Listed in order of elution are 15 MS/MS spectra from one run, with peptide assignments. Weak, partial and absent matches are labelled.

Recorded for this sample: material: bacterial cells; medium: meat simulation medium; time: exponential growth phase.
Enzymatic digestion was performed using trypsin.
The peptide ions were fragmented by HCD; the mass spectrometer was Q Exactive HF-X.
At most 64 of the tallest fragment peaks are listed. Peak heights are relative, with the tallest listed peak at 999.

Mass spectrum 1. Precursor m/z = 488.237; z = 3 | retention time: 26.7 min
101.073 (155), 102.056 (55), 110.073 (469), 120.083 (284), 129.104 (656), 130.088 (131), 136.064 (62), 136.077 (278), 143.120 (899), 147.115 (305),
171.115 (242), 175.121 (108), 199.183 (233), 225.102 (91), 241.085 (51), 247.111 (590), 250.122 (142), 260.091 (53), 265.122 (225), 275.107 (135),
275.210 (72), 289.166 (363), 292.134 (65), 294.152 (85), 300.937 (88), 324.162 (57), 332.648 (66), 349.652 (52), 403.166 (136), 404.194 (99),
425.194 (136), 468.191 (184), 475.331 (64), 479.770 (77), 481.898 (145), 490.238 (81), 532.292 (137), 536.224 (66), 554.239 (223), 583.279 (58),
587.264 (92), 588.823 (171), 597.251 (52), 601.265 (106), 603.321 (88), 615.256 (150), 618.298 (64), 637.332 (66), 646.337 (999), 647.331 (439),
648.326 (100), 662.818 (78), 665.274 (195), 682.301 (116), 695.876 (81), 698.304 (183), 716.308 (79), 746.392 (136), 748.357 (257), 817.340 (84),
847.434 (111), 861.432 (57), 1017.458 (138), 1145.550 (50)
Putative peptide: HSGDAFTVDKDNR picked at isotope +1
Probability correct: 0.99
Other possibilities: n/a
Modified residues: none
Organism: Carnobacterium maltaromaticum
Measured neutral mass: 1461.689 Da (M+1 peak)
Explained peaks:
immonium H 110.073
immonium F 120.083
y1 175.121
b2 225.102
internal-SGD 260.091
y2 289.166
y5^2 324.162
b7-18^2 349.652
y3 404.194
b5 468.191
prec-18^3 481.898
y4 532.292
b11^2 587.264
b6-18 597.251
b6 615.256
y12^2 662.818
b7-18 698.304
b7 716.308
y6 746.392
y7 847.434

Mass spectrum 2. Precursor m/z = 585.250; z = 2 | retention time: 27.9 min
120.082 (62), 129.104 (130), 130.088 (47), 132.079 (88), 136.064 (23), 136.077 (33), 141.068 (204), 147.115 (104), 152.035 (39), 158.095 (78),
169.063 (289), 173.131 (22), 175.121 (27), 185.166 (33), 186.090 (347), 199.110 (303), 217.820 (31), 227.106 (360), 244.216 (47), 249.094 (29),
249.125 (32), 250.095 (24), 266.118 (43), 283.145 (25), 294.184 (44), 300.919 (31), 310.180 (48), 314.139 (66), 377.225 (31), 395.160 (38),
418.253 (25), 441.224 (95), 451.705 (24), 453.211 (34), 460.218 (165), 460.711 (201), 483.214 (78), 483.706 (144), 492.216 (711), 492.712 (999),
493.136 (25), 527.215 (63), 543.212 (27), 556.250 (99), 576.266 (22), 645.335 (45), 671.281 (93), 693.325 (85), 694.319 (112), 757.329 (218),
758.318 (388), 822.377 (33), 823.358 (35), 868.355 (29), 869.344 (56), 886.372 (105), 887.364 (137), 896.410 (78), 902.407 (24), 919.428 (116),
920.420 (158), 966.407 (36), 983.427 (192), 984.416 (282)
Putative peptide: ANPESN[+0.9840]DM[+15.9949]FK
Probability correct: 0.99
Other possibilities: n/a
Modified residues: deamidation on N6 and oxidation on M8
Organism: Carnobacterium maltaromaticum
Measured neutral mass: 1168.485 Da
Explained peaks:
immonium F 120.082
y1-18 129.104
y1-17 130.088
y1 147.115
a2 158.095
b2-17 169.063
b2 186.090
internal-PE-28 199.110
internal-PE 227.106
b3-17 266.118
b3 283.145
y2 294.184
internal-PES 314.139
y3-64 377.225
b4-17 395.160
y3 441.224
y8-64^2 460.711
y8-18^2 483.706
y8^2 492.712
y4 556.250
y5 671.281
y6-64 694.319
y6 758.318
y7-64 823.358
y7-18 869.344
y7 887.364
y8-64 920.420
y8-18 966.407
y8 984.416

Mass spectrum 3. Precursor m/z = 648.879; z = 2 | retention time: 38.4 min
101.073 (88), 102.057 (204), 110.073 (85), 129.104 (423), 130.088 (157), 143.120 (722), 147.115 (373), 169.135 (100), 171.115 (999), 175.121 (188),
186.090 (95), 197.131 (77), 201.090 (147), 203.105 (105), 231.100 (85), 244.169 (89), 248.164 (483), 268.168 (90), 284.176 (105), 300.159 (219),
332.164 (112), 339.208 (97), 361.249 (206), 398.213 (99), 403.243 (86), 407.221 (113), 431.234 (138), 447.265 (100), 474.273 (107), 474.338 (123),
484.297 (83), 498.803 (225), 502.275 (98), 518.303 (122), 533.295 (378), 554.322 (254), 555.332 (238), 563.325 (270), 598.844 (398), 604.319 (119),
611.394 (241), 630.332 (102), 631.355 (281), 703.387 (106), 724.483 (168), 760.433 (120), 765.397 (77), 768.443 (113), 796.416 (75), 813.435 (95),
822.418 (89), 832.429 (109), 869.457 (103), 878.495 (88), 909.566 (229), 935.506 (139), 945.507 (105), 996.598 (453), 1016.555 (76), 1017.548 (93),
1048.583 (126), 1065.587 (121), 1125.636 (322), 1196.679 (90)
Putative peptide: VAESGQLHLITK picked at isotope +1
Probability correct: 0.99
Other possibilities: n/a
Modified residues: none
Organism: Carnobacterium maltaromaticum
Measured neutral mass: 1295.743 Da (M+1 peak)
Explained peaks:
immonium Q 101.073
immonium E 102.057
immonium H 110.073
y1-18 129.104
y1-17 130.088
a2 143.120
y1 147.115
b2 171.115
internal-GQ 186.090
internal-AE 201.090
y2 248.164
b3 300.159
y3 361.249
y4 474.338
y9^2 498.803
y10-18^2 554.322
y10^2 563.325
y11^2 598.844
y5 611.394
y6 724.483
b8 822.418
y8 909.566
b9 935.506
y9 996.598
b10 1048.583
y10 1125.636
y11 1196.679

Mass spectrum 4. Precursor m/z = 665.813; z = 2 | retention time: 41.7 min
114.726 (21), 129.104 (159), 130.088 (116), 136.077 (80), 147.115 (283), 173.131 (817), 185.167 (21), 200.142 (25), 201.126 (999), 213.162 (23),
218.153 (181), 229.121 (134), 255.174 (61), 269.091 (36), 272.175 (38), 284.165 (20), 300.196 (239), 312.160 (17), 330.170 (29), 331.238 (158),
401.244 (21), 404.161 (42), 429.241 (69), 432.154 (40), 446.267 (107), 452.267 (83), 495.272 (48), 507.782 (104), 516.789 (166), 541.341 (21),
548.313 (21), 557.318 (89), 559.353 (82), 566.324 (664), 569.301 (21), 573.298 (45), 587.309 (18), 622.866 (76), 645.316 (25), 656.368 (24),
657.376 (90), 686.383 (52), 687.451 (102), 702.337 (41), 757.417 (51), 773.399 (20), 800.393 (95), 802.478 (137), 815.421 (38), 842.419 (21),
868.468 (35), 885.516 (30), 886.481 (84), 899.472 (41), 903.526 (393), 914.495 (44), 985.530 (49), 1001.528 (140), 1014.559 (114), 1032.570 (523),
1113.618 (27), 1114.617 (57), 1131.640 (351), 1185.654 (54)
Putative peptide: unknown
Measured neutral mass: 1329.611 Da

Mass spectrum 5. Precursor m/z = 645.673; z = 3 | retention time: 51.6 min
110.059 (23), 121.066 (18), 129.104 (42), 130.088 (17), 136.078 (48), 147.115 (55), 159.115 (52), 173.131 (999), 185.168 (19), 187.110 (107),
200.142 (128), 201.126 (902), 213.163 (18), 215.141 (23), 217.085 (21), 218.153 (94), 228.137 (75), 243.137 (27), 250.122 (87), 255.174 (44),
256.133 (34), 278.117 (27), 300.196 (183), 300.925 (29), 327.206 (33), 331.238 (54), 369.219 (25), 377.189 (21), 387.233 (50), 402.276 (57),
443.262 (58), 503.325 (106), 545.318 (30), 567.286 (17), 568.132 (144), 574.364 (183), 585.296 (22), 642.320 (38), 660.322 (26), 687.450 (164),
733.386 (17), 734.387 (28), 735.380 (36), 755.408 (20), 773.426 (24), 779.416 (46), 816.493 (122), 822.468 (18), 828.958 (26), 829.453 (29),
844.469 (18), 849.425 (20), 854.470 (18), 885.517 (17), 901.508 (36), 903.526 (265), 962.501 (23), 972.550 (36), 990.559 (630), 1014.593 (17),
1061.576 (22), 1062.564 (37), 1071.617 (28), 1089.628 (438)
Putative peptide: NYVGEEVEIGAWVANKR picked at isotope +1
Probability correct: 0.50
Other possibilities: another sequence or form (prob. 0.50)
Measured neutral mass: 1933.997 Da (M+1 peak)
Explained peaks:
immonium Y 136.078
a2 250.122
b2 278.117
b3 377.189
y6^2 387.233
y14^2 779.416
y15^2 828.958
y15^2 13C 829.453
y8 901.508
y9 1014.593

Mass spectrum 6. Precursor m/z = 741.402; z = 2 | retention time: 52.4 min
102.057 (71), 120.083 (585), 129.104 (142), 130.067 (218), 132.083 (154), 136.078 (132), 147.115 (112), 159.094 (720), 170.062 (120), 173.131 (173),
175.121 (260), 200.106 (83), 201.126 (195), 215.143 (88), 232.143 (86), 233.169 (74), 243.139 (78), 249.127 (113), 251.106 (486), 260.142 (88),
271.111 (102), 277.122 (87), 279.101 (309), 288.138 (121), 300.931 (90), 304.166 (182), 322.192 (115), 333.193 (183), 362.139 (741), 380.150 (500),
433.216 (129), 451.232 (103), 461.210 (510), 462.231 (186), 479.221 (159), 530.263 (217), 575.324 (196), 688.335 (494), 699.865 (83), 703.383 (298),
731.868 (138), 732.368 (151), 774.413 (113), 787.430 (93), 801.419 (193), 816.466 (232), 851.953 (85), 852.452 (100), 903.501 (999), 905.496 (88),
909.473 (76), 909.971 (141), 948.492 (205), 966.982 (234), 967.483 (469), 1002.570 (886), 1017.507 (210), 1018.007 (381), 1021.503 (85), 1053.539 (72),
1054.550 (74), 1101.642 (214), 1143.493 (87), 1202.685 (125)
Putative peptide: DYTVVSLQLETGR picked at isotope +1
Probability correct: 0.99
Other possibilities: n/a
Modified residues: none
Organism: Carnobacterium maltaromaticum
Measured neutral mass: 1480.789 Da (M+1 peak)
Explained peaks:
immonium E 102.057
immonium Y 136.078
internal-TV-28 173.131
y1 175.121
internal-TV 201.126
internal-LE-28 215.143
y2 232.143
internal-LE 243.139
a2 251.106
b2 279.101
y3 333.193
b3-18 362.139
b3 380.150
b4-18 461.210
b4 479.221
y5 575.324
y6 703.383
y7 816.466
y8 903.501
y9 1002.570
y10 1101.642
y11 1202.685

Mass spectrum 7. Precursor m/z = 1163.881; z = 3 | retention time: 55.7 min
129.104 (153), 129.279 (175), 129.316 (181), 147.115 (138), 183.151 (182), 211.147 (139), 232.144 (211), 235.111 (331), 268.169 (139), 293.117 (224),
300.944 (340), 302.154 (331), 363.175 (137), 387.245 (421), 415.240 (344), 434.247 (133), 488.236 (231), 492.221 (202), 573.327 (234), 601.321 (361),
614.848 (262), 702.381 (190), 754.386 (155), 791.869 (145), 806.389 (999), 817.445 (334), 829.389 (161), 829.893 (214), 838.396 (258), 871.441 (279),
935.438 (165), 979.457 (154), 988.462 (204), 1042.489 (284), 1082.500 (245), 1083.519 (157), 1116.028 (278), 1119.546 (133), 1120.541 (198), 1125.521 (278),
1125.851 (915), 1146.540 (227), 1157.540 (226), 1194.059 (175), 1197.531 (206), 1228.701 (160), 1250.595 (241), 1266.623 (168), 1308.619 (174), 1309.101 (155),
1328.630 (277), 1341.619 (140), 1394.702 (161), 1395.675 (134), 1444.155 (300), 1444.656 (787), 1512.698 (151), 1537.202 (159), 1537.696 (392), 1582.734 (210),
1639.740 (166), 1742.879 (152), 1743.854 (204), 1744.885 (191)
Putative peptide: LPGFWGGSADLSASNNTMVAGEKDFEPGQYEGR picked at isotope +2
Probability correct: 0.40
Other possibilities: LPGFWGGSADLSASNN[+0.9840]TMVAGEKDFEPGQYEGR picked at isotope +1 (prob. 0.25); LPGFWGGSADLSASN[+0.9840]NTMVAGEKDFEPGQYEGR picked at isotope +1 (prob. 0.25)
The 1 Da shift has two readings: isotope or deamidation.
Organism: Carnobacterium maltaromaticum
Measured neutral mass: 3488.621 Da (M+2 peak)
Explained peaks (top candidate):
a2 183.151
b2 211.147
y2 232.144
b3 268.169
internal-PGF 302.154
a4 387.245
b4 415.240
internal-PGFW 488.236
a5 573.327
b5 601.321
y14^2 791.869
y7 806.389
y8 935.438
b10 988.462
y9 1082.500
y32^3 1125.521
y32^3 13C 1125.851
prec-17^3 1157.540
y22^2 1194.059
y10 1197.531
y23^2 1250.595
y11-17 1308.619
b14-18 1328.630
b26^2 1341.619
y28^2 1444.155
y28^2 13C 1444.656
y29^2 1537.202
y29^2 13C 1537.696
y14 1582.734

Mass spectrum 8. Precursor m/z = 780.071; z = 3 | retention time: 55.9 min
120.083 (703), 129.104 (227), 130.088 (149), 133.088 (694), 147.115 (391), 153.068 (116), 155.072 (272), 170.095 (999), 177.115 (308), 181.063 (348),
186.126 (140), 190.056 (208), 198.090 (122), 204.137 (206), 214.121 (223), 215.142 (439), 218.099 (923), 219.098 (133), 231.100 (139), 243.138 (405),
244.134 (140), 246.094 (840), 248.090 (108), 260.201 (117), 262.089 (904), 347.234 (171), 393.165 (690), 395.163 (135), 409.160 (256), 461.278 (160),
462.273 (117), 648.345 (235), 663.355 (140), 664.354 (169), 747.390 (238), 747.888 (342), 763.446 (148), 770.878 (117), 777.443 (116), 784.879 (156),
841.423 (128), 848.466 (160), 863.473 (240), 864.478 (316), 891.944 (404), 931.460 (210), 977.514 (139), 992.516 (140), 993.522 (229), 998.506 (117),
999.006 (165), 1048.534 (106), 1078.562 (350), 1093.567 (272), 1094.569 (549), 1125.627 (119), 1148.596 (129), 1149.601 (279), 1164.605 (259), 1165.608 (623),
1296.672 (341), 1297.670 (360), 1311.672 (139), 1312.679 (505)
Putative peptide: ELVNVTLSDALNHPNWAMGQK picked at isotope +1
Probability correct: 0.85
Other possibilities: ELVN[+0.9840]VTLSDALNHPNWAMGQK (prob. 0.05)
The 1 Da shift has two readings: isotope or deamidation.
Modified residues: none
Organism: Carnobacterium maltaromaticum
Measured neutral mass: 2337.191 Da (M+1 peak)
Explained peaks (top candidate):
y1-18 129.104
y1-17 130.088
y1 147.115
a2 215.142
b2 243.138
y14^2 784.879
y15^2 841.423
y16^2 891.944
y8 931.460
y18^2 998.506
y18^2 13C 999.006

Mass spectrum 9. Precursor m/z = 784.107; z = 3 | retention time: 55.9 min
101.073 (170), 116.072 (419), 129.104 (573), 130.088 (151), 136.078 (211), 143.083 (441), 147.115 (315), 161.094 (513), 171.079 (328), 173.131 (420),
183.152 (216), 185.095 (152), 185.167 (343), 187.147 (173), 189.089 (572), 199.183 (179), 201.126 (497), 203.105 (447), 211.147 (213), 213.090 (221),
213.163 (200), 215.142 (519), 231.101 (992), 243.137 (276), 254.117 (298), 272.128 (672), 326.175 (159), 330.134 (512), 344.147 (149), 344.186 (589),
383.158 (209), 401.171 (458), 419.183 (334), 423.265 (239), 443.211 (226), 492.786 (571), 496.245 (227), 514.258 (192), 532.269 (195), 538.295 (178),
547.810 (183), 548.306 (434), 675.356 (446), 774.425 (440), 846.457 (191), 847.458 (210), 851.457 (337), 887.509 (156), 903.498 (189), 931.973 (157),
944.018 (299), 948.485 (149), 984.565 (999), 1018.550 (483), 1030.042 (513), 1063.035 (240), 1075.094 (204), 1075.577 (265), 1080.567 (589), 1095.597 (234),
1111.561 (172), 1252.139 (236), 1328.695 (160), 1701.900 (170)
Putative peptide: SLITELAYLKDKEINTDNLR picked at isotope +1
Probability correct: 0.35
Other possibilities: another sequence or form (prob. 0.65)
Measured neutral mass: 2349.299 Da (M+1 peak)
Explained peaks:
immonium Y 136.078
a2 173.131
b2 201.126
y15^2 903.498
y17^2 1018.550
y18^2 1075.094
y11-17 1328.695

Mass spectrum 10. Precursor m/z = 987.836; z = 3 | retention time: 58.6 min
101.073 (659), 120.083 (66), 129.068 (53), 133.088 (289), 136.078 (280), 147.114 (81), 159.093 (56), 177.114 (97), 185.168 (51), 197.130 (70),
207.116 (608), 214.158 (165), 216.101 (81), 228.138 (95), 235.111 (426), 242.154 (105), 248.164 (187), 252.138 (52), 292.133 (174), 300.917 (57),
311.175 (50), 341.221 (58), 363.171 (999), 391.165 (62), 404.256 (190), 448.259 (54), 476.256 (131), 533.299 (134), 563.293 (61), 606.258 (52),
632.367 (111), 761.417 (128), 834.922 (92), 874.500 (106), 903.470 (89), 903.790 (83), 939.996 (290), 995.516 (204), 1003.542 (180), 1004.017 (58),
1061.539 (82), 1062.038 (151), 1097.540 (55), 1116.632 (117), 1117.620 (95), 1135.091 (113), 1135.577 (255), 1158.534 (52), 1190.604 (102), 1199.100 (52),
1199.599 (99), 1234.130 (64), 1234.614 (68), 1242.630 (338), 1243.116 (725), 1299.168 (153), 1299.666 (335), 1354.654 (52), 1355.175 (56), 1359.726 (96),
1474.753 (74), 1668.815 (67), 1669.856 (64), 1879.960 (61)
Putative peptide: AYQISQFDQPIGHDGWIEIEVEGVTK picked at isotope +2
Probability correct: 0.95
Other possibilities: n/a
Modified residues: none
Organism: Carnobacterium maltaromaticum
Measured neutral mass: 2960.486 Da (M+2 peak)
Explained peaks:
immonium Q 101.073
immonium F 120.083
immonium Y 136.078
y1 147.114
immonium W 159.093
a2 207.116
internal-QI-28 214.158
internal-SQ 216.101
b2 235.111
internal-QI 242.154
y2 248.164
internal-YQ 292.133
b3 363.171
internal-QFD 391.165
y4 404.256
a4 448.259
b4 476.256
y5 533.299
b5 563.293
y6 632.367
y7 761.417
y15^2 834.922
y8 874.500
y17^2 939.996
y18-17^2 995.516
y9 1003.542
y18^2 1004.017
y19^2 1061.539
y19^2 13C 1062.038
y10 1116.632
y20^2 1135.091
y21-17^2 1190.604
y21^2 1199.100
y21^2 13C 1199.599
y22-17^2 1234.130
y22^2 1242.630
y23^2 1299.168
y23^2 13C 1299.666
y12 1359.726
y13 1474.753
y15 1668.815

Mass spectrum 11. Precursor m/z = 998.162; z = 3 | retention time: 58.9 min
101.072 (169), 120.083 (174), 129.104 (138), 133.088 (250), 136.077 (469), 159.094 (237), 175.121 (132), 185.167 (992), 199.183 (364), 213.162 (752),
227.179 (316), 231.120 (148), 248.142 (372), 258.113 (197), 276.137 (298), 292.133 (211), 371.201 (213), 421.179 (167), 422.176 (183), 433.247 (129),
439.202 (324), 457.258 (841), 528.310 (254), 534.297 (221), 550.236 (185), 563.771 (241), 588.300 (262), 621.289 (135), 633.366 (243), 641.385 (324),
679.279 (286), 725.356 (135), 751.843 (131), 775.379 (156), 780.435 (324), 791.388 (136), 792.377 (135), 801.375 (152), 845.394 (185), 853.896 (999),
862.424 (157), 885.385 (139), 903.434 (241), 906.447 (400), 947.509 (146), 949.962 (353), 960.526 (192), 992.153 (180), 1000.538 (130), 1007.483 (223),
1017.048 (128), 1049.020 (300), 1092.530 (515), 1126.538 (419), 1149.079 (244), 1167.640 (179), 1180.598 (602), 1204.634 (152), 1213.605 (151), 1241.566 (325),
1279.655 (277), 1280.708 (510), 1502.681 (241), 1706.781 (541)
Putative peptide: QFYQELGLDSPIVNFN[+0.9840]GALC[+57.0215]HMPANR
Probability correct: 0.90
Other possibilities: n/a
Modified residues: deamidation on N16 and carbamidomethylation on C20
Organism: Carnobacterium maltaromaticum
Measured neutral mass: 2991.464 Da
Explained peaks:
a1 101.072
immonium F 120.083
immonium Y 136.077
y1 175.121
internal-IV-28 185.167
internal-IV 213.162
a2 248.142
internal-QE 258.113
b2 276.137
internal-YQ 292.133
internal-YQE 421.179
b3-17 422.176
b3 439.202
y4 457.258
b4-17 550.236
y10^2 563.771
y5 588.300
y11^2 621.289
b5-17 679.279
y6 725.356
y13^2 751.843
b6-18 791.388
y14^2 801.375
y7 885.385
y16^2 906.447
y17^2 949.962
prec-18^3 992.153
y18^2 1007.483
y20^2 1092.530
y10 1126.538
y21^2 1149.079
y22^2 1213.605
y11 1241.566
y13 1502.681

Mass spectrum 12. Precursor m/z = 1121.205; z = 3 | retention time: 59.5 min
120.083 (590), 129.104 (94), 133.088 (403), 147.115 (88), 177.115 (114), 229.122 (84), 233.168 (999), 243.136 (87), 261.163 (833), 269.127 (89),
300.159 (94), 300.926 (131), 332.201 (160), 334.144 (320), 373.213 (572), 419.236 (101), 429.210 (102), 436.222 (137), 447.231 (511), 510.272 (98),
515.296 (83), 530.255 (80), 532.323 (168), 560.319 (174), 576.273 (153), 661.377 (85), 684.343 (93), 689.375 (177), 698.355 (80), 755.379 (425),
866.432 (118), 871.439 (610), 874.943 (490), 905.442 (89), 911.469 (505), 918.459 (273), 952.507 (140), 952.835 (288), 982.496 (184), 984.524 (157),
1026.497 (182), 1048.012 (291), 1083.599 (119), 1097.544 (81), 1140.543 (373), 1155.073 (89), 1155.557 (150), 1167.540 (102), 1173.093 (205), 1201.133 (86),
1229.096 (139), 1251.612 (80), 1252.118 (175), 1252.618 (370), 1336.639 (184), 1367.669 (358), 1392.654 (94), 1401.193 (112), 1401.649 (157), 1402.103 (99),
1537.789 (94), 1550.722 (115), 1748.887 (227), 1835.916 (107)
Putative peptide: LFADLETDFDVMGASPNGININDGVGSTHPEK picked at isotope +1
Probability correct: 0.99
Other possibilities: n/a
Modified residues: none
Organism: Carnobacterium maltaromaticum
Measured neutral mass: 3360.593 Da (M+1 peak)
Explained peaks:
immonium F 120.083
y1-18 129.104
y1 147.115
internal-DL 229.122
a2 233.168
internal-LE 243.136
b2 261.163
internal-PNG 269.127
internal-ADL 300.159
b3 332.201
internal-FAD 334.144
y3 373.213
a4 419.236
b4 447.231
y4 510.272
a5 532.323
b5 560.319
y13^2 684.343
y6 698.355
y7 755.379
y17-17^2 866.432
y17^2 874.943
b8 905.442
y9 911.469
y18^2 918.459
y20^2 982.496
y10 1026.497
y21^2 1048.012
y22^2 1097.544
y11 1140.543
y23^2 1155.073
b10 1167.540
y26^2 1336.639
y13 1367.669
y27-17^2 1392.654
y15 1537.789
y30^2 1550.722
y17 1748.887
y18 1835.916

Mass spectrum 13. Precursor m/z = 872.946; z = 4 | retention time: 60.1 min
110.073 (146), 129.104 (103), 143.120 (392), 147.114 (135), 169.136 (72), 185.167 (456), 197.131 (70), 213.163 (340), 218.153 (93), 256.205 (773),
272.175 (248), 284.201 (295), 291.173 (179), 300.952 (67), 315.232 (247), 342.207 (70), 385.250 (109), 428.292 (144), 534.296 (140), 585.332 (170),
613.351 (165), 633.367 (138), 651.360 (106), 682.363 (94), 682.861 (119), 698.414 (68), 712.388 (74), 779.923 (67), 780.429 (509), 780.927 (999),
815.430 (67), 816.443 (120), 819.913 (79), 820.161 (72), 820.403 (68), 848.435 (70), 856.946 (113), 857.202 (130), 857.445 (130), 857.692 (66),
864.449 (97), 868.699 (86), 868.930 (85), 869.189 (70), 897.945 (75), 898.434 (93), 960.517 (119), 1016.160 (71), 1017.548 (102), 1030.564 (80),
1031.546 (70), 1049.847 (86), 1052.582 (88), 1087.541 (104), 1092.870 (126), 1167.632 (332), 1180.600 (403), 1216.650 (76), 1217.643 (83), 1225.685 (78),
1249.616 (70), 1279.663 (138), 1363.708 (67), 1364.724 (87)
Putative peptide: VLETFDQEKIDYIVHQMAMAGLDQHM[+15.9949]PLAK picked at isotope +1
Probability correct: 0.30
Other possibilities: VLETFDQEKIDYIVHQMAM[+15.9949]AGLDQHMPLAK picked at isotope +1 (prob. 0.20); VLETFDQEKIDYIVHQM[+15.9949]AMAGLDQHMPLAK picked at isotope +1 (prob. 0.10); another sequence or form (prob. 0.40)
Positional isomers that this scan does not fully resolve.
Measured neutral mass: 3487.755 Da (M+1 peak)
Explained peaks (top candidate):
immonium H 110.073
y1-18 129.104
y1 147.114
a2 185.167
b2 213.163
y2 218.153
b3 342.207
y4 428.292
y6 712.388
y15-18^2 820.403
y16^2 897.945

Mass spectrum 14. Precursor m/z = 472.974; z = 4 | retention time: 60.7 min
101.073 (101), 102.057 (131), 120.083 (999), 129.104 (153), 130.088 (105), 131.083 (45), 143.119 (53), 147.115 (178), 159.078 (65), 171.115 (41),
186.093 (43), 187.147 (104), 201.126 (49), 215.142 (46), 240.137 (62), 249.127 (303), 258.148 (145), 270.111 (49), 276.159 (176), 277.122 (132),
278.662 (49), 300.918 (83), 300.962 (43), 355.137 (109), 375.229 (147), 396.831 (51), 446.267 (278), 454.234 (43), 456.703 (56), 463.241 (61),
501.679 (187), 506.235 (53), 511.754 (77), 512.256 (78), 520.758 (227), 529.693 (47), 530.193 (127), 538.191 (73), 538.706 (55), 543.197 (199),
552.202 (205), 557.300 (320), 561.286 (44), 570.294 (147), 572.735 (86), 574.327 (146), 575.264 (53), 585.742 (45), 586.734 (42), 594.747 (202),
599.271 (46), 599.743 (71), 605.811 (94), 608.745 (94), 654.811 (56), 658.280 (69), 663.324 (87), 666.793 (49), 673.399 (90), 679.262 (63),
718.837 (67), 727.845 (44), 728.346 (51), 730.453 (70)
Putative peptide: FEGTEDAVDTIVQAVEK with a calcium ion in place of two protons (+37.947 Da); the site is not settled
Probability correct: 0.90
Other possibilities: n/a
Organism: Carnobacterium maltaromaticum
Measured neutral mass: 1887.867 Da
Explained peaks:
immonium Q 101.073
immonium E 102.057
immonium F 120.083
y1-18 129.104
y1-17 130.088
internal-GT-28 131.083
internal-AV-28 143.119
y1 147.115
internal-GT 159.078
internal-AV 171.115
internal-TI-28 187.147
internal-TI 215.142
a2 249.127
y2-18 258.148
y2 276.159
b2 277.122
y5-18^2 278.662
y3 375.229
y4 446.267
y9-18^2 511.754
y9-18^2 13C 512.256
y9^2 520.758
y5-17 557.300
y10-18^2 561.286
y10^2 570.294
y5 574.327
y11^2 605.811
y12-17^2 654.811
y12^2 663.324
y6 673.399
b6 679.262
y13-18^2 718.837
y13^2 727.845
y13^2 13C 728.346

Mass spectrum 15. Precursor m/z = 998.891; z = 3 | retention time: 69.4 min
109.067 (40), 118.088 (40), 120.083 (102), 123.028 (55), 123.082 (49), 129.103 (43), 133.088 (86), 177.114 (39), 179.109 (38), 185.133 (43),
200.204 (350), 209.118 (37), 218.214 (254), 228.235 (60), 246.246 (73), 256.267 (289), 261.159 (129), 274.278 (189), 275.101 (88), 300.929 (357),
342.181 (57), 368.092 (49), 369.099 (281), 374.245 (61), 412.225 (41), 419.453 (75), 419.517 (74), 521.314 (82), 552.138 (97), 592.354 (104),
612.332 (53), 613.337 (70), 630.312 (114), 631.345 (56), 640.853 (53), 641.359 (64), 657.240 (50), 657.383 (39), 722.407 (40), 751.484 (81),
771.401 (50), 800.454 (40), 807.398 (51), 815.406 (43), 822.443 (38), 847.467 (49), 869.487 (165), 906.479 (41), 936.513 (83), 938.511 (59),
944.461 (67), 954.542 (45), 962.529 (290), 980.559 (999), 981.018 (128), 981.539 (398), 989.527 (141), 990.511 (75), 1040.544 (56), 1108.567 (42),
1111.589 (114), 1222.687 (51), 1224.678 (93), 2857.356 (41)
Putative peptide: AIGEDGKVVPASVGFLQTIADSFVAFINK picked at isotope +1
Probability correct: 0.90
Other possibilities: n/a
Modified residues: none
Organism: Carnobacterium maltaromaticum
Measured neutral mass: 2993.651 Da (M+1 peak)
Explained peaks:
immonium F 120.083
y1-18 129.103
y3-17^2 179.109
b2 185.133
y2 261.159
y3 374.245
y4 521.314
y5 592.354
b14^2 640.853
b14^2 13C 641.359
b9 869.487
y9 1040.544
y10 1111.589
y11 1224.678